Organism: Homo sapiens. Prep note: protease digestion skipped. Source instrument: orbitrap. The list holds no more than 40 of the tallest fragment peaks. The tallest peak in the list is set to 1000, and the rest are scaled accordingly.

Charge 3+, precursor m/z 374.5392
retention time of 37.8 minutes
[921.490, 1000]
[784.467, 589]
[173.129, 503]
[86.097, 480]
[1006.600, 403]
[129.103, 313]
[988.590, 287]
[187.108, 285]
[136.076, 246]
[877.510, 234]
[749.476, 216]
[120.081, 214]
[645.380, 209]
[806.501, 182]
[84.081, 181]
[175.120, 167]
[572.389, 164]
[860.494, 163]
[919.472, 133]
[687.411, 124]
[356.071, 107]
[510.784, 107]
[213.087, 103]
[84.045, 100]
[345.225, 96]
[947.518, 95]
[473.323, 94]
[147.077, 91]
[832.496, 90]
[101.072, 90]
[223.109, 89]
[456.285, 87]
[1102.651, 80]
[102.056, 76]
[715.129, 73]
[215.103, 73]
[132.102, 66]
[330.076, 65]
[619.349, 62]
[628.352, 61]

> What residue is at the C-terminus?
It is arginine (R).

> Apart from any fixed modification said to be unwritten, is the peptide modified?
No, there is none to report.

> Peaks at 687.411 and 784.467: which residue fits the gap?
Measured gap 97.056 versus residue mass 97.053: a match to proline (P).

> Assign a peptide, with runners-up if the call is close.
SSYPDVKVAR, probable

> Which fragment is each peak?
175.12 y1; 345.23 y3; 473.32 y4; 572.39 y5; 687.41 y6; 784.47 y7; 947.52 y8; 456.29 y4-NH3; 147.08 a2; 84.08 immonium K-NH3; 136.08 immonium Y

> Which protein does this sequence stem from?
Protein TANC2 (TANC2, Q9HCD6), residues 1942 to 1951.

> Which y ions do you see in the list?
y1, y3, y4, y5, y6, y7 and y8.